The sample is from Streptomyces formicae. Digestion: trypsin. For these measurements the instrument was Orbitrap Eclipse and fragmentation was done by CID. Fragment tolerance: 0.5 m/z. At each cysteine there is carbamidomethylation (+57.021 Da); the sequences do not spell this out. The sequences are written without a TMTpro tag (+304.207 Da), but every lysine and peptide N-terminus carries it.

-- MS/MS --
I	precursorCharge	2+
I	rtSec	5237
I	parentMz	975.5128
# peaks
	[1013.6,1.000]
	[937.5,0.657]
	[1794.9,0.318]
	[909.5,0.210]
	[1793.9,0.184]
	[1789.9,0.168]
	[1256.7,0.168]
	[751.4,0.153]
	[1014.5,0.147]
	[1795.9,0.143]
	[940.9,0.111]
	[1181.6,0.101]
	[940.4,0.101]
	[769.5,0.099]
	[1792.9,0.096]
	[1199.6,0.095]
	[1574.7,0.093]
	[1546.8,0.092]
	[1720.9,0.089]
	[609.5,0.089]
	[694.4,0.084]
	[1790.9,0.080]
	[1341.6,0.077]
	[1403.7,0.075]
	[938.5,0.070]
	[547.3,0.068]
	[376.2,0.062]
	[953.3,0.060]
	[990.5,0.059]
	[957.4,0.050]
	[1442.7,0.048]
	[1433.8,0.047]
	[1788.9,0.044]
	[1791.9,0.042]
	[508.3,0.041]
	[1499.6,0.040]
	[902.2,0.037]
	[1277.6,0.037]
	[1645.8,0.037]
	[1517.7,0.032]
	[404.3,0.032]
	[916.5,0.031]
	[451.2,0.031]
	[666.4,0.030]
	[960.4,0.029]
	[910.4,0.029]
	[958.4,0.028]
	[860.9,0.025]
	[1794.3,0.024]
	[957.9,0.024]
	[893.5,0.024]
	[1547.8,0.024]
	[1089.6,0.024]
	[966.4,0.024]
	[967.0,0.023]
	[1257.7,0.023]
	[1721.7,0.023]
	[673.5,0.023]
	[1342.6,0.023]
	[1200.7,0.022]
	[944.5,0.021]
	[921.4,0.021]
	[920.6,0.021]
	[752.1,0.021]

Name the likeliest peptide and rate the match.
AGNFGWPFCTGK
Match confidence: high

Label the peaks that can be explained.
376.2 b1
451.2 y1
508.3 y2
547.3 b3
609.5 y3
666.4 a4
694.4 b4
751.4 b5
769.5 y4
909.5 a6
916.5 y5
920.6 b6-17
937.5 b6
938.5 b6 M+1
1013.6 y6
1014.5 y6 M+1
1181.6 b8
1199.6 y7
1200.7 y7 M+1
1256.7 y8
1257.7 y8 M+1
1341.6 b9
1342.6 b9 M+1
1403.7 y9
1442.7 b10
1517.7 y10
1574.7 y11

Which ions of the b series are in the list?
b1, b3, b4, b5, b6, b8, b9 and b10.